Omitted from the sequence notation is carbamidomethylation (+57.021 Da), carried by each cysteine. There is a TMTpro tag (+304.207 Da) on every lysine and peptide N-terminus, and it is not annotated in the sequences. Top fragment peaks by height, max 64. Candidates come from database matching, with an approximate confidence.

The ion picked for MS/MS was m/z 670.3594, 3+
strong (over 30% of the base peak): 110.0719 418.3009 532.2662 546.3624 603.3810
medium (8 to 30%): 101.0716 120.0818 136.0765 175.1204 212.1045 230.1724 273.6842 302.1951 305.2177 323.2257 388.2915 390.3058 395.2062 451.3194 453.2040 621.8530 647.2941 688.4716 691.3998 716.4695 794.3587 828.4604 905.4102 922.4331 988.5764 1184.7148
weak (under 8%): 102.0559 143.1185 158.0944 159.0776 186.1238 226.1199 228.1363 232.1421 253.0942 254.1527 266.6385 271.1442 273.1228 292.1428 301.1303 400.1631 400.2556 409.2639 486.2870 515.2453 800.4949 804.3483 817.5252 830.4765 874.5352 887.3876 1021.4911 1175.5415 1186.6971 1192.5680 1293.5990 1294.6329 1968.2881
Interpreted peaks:
110.07	H immonium
603.38	b3
532.27	y4
418.30	b1
546.36	b2
794.36	y6
716.47	b4
305.22	intact tag
175.12	y1
922.43	y7
647.29	y5
988.58	b7
101.07	Q immonium
390.31	a1
395.21	y3
688.47	a4
905.41	y7-NH3
453.20	y7-NH3++
136.08	Y immonium
120.08	F immonium
273.12	int TGN
253.09	int DH
874.54	b6
232.14	y2
228.14	int VQ
1021.49	y8
301.13	int HY
266.64	y4++
817.53	b5
271.14	int GNV
158.09	y1-NH3
1192.57	y10
800.49	b5-NH3
1175.54	y10-NH3
159.08	int TG
400.16	int FDH
515.25	y4-NH3
1293.60	y11
Match: IQGLTGNVQFDHYGR
Estimated confidence: secure, 99%
Precursor error: +5.6 ppm | Intensity explained: 75% | Neutral mass: 2008.056 Da | Stretches of unproven order: none

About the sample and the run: This one is from Mus musculus. Chronic restraint stress was used to model depression in mice, and proteins of the medial prefrontal cortex were compared between stressed and control mice by TMT-labelled quantitative proteomics. Differential proteins were analysed for functional enrichment, pointing to synaptic function, autophagy and Wnt2b/beta-catenin signalling. Medial prefrontal cortex lysed in SDS buffer with protease inhibitors, reduced with DTT, alkylated with iodoacetamide, acetone precipitated, digested, TMT labelled; LC-MS/MS on Orbitrap Fusion Lumos. Recorded for this sample: material: medial prefrontal cortex. The digest was prepared with trypsin. Analysis was carried out on Orbitrap Fusion Lumos.